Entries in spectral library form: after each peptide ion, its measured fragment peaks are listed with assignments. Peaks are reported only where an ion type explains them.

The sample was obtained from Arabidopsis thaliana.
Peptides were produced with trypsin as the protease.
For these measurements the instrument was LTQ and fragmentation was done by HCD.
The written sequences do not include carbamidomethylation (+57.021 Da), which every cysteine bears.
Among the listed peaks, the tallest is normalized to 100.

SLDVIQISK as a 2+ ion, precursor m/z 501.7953
m=101.071 h=32 <imm. Q>
m=129.102 h=24 <y1-H2O+>
m=130.086 h=16 <y1-NH3+>
m=147.112 h=29 <y1+>
m=173.128 h=100 <a2+>
m=183.113 h=4 <b2-H2O+>
m=201.123 h=38 <b2+>
m=234.144 h=8 <y2+>
m=316.150 h=13 <b3+>
m=328.185 h=6 <internal LDV>
m=341.216 h=4 <internal VIQ>
m=347.227 h=9 <y3+>
m=456.245 h=9 <internal DVIQ>
m=458.264 h=4 <y4-NH3+>
m=475.285 h=8 <y4+>
m=588.371 h=11 <y5+>
m=687.436 h=6 <y6+>
m=802.464 h=23 <y7+>
m=839.438 h=32 <b8-NH3+>
Chance of being right: 99%